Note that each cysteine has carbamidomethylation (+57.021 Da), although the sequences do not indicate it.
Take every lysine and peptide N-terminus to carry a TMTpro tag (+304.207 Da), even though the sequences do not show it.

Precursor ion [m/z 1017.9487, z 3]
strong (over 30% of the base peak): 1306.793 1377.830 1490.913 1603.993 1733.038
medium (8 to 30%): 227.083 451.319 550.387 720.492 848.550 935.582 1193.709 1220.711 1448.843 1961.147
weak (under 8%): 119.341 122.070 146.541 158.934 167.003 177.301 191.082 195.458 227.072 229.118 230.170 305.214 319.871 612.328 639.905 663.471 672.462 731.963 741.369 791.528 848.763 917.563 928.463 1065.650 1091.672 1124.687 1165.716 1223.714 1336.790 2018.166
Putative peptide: KAQEQLALIEVEGVSGAGLVK (secure, 99%)
Mods: only the fixed ones
Formula: C118[13C]21H238N28[15N]6O40
Matched intensity: 88%
Bonds covered: 17 of 20
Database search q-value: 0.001
Measured neutral mass: 3050.824 Da
Residues whose order the peaks leave open: K1-E4
Fragment ions: 451.319 y1, 550.387 y2, 663.471 y3, 720.492 y4, 791.528 y5, 848.550 y6, 935.582 y7, 1091.672 y9, 1220.711 y10, 1065.650 b4, 1193.709 b5, 1306.793 b6, 1377.830 b7, 1490.913 b8, 1603.993 b9, 1733.038 b10, 1961.147 b12, 2018.166 b13, 917.563 y7-H2O, 1165.716 a5, 229.118 EV internal, 305.214 cleaved tag

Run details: Protease: trypsin. The mass spectrometer was Orbitrap Exploris 480. Multiply charged fragments may be listed at their singly charged m/z, since the data were charge-deconvoluted.